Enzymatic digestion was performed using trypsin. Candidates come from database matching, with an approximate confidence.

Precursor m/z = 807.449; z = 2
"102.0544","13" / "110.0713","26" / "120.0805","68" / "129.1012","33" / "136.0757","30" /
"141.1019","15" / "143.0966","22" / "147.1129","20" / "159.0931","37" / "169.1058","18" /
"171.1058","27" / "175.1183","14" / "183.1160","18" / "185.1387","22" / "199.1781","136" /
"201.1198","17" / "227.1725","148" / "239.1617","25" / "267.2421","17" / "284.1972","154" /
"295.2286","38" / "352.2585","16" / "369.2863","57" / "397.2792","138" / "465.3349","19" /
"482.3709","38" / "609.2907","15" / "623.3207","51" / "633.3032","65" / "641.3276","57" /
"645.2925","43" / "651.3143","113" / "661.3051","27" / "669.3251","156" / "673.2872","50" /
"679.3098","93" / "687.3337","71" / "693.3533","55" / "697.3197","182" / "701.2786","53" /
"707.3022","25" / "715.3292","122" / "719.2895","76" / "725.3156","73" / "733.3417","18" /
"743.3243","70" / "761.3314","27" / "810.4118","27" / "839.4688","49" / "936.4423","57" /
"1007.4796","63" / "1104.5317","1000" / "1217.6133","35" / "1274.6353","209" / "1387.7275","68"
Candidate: LLIGLPAQDELRFE
Conf.: 99%
Other possibilities: none in contention
Modifications: none | Chemical formula: C74H120N18O22 | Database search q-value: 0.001 | Observed mass: 1612.883 Da | Stretches of unproven order: Q8-D9, E10-E14
Labelled peaks: 102.0544 is imm E, 120.0805 is imm F, 199.1781 is a2, 227.1725 is b2, 284.1972 is internal LIG, 369.2863 is a4, 397.2792 is b4, 693.3533 is y5, 936.4423 is y7, 1007.4796 is y8, 1104.5317 is y9, 1217.6133 is y10, 1274.6353 is y11, 1387.7275 is y12